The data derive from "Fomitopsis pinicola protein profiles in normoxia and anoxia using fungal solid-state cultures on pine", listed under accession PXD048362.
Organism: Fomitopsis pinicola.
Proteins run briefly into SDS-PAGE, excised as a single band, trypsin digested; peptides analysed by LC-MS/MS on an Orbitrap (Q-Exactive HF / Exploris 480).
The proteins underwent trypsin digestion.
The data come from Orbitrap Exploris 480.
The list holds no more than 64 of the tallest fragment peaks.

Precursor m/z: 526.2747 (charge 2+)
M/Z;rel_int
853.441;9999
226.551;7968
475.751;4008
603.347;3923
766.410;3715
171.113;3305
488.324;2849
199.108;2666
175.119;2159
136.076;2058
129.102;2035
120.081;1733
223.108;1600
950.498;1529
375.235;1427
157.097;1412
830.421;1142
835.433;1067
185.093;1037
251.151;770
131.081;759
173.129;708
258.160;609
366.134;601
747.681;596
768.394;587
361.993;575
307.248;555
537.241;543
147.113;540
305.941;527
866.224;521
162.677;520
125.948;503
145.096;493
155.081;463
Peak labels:
853.44 → y7
475.75 → y8++
603.35 → y5
766.41 → y6
171.11 → a2
488.32 → y4
199.11 → b2
175.12 → y1
136.08 → immonium Y
950.50 → y8
375.24 → y3
157.10 → internal PS-CO
835.43 → y7-H2O
185.09 → internal PS
Sequence: TPSYDLSIR
Certainty: firm, 99%
Mods: none
Theoretical neutral mass: 1050.5346 Da
Precursor error: +0.3 ppm
Explained intensity: 63%
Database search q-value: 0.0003